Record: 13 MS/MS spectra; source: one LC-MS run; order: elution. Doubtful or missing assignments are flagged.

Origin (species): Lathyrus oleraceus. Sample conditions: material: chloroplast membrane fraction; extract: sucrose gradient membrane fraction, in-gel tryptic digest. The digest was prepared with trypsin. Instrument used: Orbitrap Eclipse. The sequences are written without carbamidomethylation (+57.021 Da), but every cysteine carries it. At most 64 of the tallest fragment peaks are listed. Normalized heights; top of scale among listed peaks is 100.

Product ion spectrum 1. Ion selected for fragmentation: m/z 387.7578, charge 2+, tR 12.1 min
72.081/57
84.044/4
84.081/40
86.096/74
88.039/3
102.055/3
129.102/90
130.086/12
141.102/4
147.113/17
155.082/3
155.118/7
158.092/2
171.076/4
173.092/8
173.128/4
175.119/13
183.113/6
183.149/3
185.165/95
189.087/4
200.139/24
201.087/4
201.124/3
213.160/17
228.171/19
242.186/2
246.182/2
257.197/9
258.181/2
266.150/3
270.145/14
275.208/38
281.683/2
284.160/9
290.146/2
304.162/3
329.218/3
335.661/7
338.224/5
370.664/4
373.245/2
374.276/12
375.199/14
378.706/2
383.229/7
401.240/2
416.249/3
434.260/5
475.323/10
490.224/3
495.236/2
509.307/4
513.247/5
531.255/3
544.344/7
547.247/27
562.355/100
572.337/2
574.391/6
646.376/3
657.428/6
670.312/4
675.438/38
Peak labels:
imm(V)	72.08
imm(K-NH3)	84.08
imm(L/I)	86.10
y1-H2O	129.10
y1-NH3	130.09
y1	147.11
internal-ST-H2O	171.08
internal-LS-CO	173.13
internal-LS-H2O	183.11
a2	185.17
internal-ST	189.09
internal-LS	201.12
b2	213.16
internal-VK	228.17
y2-H2O	257.20
y2-NH3	258.18
y2	275.21
y5 2+	281.68
y6-H2O 2+	329.22
y6 2+	338.22
a4	373.25
y3	374.28
b4-H2O	383.23
b4	401.24
internal-STVK	416.25
y4	475.32
y5-H2O	544.34
y5	562.36
y6-H2O	657.43
y6	675.44
Top candidate: VLSTVKK - probable, 95%

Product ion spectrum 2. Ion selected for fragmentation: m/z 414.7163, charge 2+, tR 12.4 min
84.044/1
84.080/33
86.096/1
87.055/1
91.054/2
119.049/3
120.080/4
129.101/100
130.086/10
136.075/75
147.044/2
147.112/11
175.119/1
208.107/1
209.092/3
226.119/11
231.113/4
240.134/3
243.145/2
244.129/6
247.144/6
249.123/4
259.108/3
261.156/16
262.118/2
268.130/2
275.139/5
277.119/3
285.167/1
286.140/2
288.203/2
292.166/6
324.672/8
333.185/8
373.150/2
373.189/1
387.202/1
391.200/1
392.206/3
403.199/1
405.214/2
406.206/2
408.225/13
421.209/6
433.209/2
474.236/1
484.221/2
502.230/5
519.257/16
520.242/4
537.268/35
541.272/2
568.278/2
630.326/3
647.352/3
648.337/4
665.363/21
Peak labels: none made
Top candidate: no confident match

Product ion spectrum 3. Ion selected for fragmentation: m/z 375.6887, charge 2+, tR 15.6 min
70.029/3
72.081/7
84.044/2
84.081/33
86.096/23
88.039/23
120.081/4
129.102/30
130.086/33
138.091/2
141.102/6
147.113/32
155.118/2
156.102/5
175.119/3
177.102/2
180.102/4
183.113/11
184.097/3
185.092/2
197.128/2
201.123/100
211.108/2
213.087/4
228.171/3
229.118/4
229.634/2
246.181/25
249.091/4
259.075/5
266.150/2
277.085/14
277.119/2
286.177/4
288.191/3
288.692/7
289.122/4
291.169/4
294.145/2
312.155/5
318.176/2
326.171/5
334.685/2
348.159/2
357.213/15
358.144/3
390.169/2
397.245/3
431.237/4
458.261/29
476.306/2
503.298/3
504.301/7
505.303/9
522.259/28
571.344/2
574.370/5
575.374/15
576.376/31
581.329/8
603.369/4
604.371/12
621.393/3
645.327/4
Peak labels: none made
Top candidate: no reliable match

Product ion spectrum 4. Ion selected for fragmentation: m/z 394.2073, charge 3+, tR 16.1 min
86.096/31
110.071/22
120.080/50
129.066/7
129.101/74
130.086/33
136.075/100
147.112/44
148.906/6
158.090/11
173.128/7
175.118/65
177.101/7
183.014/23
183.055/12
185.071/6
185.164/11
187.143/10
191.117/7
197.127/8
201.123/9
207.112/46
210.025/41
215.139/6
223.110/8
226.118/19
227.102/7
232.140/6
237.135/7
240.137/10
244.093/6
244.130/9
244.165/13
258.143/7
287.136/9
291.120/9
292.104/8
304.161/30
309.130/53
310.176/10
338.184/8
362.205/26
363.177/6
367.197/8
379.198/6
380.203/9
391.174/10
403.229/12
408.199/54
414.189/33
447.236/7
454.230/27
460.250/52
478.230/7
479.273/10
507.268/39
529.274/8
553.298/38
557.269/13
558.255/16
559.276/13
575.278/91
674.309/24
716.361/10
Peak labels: none made
Top candidate: unknown

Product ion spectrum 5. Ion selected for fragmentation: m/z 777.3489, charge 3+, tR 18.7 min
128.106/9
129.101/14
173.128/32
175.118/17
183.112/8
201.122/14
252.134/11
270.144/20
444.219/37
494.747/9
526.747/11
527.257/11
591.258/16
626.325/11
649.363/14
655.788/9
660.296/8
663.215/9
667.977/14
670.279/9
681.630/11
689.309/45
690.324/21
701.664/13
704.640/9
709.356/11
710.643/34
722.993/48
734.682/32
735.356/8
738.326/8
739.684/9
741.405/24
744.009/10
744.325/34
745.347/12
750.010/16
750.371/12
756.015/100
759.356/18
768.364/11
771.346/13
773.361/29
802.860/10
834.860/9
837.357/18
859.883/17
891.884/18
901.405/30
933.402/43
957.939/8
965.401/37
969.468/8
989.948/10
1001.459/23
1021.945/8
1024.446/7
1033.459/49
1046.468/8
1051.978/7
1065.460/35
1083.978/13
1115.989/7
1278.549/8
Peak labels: none made
Top candidate: unassigned

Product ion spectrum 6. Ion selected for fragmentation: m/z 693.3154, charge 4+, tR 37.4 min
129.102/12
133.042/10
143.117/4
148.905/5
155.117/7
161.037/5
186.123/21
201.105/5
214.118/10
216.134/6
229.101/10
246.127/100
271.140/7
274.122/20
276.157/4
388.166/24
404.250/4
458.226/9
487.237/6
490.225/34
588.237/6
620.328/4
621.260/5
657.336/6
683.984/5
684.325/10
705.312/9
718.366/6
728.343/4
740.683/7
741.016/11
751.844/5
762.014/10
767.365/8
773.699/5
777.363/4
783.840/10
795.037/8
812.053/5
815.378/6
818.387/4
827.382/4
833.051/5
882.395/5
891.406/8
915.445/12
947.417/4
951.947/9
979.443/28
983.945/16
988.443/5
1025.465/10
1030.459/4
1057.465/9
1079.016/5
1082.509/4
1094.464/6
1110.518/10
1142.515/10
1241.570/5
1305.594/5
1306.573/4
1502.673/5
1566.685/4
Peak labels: none made
Top candidate: no confident match

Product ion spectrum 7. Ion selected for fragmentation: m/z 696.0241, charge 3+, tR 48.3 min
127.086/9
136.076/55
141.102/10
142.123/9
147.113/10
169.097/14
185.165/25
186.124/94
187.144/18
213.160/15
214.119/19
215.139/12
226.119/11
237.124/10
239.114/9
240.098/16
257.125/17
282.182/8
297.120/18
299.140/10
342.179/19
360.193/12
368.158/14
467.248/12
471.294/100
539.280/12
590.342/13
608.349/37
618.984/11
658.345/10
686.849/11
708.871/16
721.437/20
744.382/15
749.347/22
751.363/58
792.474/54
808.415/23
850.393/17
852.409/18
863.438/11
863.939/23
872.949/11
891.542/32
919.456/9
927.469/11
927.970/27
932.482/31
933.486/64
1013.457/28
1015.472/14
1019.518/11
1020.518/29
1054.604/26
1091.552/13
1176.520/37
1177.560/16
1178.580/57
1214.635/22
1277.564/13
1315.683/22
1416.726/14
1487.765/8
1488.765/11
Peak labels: none made
Top candidate: unidentified
Seems to contain ions of: NVQQGAATTCYVALHPQVK (3+), giving y1 147.11, b2 214.12, b3 342.18, y4 471.29, y5 608.35, y6 721.44, y7 792.47, y8 891.54, y9 1054.60, y10 1214.64, y11 1315.68, y12 1416.73, y13 1487.77

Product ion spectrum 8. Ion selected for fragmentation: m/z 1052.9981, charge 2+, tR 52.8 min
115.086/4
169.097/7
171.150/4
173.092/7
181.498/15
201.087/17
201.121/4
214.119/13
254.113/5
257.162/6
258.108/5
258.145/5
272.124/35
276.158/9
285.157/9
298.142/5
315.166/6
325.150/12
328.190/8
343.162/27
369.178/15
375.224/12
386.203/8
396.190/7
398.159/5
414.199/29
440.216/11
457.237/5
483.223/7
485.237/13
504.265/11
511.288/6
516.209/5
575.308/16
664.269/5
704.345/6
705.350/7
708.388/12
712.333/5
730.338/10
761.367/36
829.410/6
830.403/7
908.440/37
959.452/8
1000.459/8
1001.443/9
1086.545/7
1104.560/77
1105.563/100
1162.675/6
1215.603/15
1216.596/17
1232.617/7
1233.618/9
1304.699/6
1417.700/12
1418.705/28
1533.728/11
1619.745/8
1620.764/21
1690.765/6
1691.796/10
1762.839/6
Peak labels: none made
Top candidate: not identified
Seems to contain ions of: AEAAAASDGQQPVFGEAEVEK (2+), giving b2 201.09, b3 272.12, b4 343.16, y3 375.22, b5 414.20, b6 485.24, y4 504.27, y5 575.31, y6 704.35, y7 761.37, y8 908.44, y10 1104.56, y11 1232.62, y13 1417.70, y15 1619.75

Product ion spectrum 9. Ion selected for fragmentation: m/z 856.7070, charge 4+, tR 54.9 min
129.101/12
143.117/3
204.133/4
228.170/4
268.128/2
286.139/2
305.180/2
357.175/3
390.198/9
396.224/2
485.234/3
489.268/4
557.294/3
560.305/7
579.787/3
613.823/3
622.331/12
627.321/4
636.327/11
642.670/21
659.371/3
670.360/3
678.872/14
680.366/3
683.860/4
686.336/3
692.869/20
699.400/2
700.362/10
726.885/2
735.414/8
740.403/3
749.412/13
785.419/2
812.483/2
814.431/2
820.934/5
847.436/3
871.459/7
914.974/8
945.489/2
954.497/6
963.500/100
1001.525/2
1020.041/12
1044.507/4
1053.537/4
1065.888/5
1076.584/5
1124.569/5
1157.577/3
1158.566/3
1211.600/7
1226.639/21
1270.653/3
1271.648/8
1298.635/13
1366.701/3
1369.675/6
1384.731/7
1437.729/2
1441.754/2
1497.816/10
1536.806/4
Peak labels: none made
Top candidate: no reliable match

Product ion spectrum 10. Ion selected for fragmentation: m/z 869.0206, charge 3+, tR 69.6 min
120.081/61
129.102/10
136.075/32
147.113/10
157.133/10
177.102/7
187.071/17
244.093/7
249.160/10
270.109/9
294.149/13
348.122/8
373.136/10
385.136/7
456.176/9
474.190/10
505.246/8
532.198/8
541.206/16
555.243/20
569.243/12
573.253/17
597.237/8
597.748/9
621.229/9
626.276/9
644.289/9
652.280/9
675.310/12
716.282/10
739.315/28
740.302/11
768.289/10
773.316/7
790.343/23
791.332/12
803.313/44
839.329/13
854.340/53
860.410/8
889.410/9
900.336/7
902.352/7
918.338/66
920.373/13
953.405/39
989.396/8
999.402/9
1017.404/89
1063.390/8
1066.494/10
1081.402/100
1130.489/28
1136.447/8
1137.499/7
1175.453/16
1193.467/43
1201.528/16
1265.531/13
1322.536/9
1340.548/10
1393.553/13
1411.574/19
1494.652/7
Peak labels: none made
Top candidate: not identified

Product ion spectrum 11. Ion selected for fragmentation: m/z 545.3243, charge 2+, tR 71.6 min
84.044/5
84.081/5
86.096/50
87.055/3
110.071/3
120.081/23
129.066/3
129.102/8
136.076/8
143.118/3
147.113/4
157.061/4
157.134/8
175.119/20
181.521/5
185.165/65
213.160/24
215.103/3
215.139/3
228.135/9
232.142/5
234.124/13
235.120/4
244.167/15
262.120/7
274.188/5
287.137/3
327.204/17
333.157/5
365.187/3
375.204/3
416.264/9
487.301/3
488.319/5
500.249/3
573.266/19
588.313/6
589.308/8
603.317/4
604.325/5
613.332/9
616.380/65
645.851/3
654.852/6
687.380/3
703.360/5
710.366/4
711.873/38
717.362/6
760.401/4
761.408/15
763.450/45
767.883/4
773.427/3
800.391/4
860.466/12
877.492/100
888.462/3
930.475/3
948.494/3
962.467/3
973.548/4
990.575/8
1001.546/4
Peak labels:
imm(L/I)	86.10
imm(N)	87.06
imm(F)	120.08
internal-AG	129.07
y1	175.12
a2	185.17
b2	213.16
internal-TL	215.14
internal-LN	228.14
internal-NF-CO	234.12
internal-NF	262.12
y2	274.19
b3	327.20
internal-NFA	333.16
internal-LNF	375.20
y4	488.32
y6	616.38
y7	763.45
y8-NH3	860.47
y8	877.49
y9-NH3	973.55
y9	990.58
Top candidate: VLNFAGTLVR - probable, 90%

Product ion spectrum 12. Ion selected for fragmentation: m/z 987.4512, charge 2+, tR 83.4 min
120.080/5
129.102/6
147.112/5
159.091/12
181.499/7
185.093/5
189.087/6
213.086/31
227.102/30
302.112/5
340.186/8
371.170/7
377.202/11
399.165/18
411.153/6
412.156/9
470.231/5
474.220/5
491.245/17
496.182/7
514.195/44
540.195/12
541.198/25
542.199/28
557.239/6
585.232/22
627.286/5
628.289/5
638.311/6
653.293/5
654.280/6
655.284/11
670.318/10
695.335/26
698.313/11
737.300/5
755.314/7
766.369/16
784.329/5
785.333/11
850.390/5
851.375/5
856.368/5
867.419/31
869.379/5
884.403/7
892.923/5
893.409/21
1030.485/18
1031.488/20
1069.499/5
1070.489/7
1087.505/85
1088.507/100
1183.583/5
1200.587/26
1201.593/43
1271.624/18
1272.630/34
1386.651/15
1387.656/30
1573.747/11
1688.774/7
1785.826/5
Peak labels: none made
Top candidate: none found
Seems to contain ions of: TSPDWDALGYTAGFNTEK (2+), giving y1 147.11, b2 189.09, y3 377.20, y4 491.25, y5 638.31, y6 695.34, y7 766.37, y8 867.42, y9 1030.49, y10 1087.51, y11 1200.59, y12 1271.62, y13 1386.65

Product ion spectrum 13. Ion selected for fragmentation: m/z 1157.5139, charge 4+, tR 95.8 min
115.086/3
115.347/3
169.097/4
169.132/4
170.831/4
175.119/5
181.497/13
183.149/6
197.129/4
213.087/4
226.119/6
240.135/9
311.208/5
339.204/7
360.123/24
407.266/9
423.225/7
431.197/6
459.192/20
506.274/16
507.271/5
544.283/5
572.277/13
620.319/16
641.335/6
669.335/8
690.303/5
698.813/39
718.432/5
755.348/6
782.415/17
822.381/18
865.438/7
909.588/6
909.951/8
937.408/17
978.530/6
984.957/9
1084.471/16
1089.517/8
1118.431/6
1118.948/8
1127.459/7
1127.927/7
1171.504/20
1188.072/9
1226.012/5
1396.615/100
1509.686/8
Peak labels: none made
Top candidate: no peptide assigned